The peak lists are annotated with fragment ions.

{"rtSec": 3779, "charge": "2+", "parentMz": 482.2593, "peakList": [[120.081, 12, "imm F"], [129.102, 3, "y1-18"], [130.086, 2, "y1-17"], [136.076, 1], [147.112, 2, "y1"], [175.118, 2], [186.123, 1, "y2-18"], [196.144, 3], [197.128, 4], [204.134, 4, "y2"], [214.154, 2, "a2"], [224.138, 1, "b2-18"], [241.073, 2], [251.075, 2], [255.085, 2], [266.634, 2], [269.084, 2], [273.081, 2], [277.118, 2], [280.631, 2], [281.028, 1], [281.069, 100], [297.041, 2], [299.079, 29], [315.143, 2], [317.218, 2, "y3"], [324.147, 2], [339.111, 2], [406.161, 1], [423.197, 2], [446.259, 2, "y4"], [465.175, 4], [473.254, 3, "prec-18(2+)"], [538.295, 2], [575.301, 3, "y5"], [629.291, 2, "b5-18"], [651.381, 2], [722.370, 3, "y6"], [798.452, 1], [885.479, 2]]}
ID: QLFEELGK (near certain)
Formula: C44H70N10O14
Intensity explained: 20%
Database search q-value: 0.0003
Neutral mass: 962.504 Da
Peptide ends: one end was not made by the enzyme
Order taken from the database: Q1-L2

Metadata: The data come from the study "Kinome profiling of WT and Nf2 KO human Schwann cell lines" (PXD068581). Derived from Homo sapiens. Conditions of this sample: strain: hTERT ipn02.3 2lambda Schwann cell line; material: cultured Schwann cells; genotype: NF2 knockout; clone: NF2 knockout clone 3; medium: DMEM with 10% fetal bovine serum; extract: multiplexed kinase inhibitor bead (MIB) enrichment. The sample was digested using trypsin. Data were collected with HCD fragmentation on Q Exactive HF.